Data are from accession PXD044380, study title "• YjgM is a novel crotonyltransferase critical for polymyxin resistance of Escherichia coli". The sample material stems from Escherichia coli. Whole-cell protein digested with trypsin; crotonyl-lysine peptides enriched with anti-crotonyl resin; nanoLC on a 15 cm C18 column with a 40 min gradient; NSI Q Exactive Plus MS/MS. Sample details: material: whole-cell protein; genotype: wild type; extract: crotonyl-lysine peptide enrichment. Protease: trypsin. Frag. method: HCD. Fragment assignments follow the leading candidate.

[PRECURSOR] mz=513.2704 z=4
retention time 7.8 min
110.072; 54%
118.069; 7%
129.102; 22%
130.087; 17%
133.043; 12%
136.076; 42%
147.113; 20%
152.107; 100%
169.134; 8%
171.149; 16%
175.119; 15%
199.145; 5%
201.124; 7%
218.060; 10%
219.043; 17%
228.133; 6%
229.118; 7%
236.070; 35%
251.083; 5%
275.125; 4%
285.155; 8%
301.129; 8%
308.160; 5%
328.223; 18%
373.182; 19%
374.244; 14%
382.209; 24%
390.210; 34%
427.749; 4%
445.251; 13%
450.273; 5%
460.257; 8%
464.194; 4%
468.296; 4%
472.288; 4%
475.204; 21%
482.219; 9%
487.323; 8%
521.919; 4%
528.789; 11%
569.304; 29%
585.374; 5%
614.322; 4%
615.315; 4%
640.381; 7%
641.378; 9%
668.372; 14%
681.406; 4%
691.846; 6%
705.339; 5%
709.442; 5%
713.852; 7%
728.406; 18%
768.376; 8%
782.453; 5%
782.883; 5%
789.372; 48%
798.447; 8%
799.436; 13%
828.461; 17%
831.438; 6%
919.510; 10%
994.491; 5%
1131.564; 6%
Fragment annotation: [(110.072, "H immonium"), (129.102, "y1-H2O"), (130.087, "y1-NH3"), (136.076, "Y immonium"), (147.113, "y1"), (228.133, "int. IGG"), (285.155, "b4++"), (373.182, "b3"), (374.244, "y4"), (460.257, "y9++"), (464.194, "int. YYH"), (487.323, "y5"), (521.919, "b12+++"), (528.789, "y10++"), (569.304, "b4"), (640.381, "a5"), (668.372, "b5"), (681.406, "y7"), (691.846, "y12++"), (705.339, "b11-NH3++"), (713.852, "b11++"), (782.453, "y8"), (831.438, "b6"), (919.510, "y9"), (994.491, "b7"), (1131.564, "b8")]
Top hit: RTDK[Crotonyl]VYYHHTGHIGGIK (confidence 0.99)
Elemental formula: C93H140N28O25 | Calculated monoisotopic mass: 2049.0544 Da | Mass error: -0.9 ppm | Bonds covered: 12 of 16 | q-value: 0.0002 | From protein: Large ribosomal subunit protein uL13 (rplM, P0AA12) | Neutral mass: 2049.052 Da | Order not fixed by the main ion series: R1-D3, G14-I16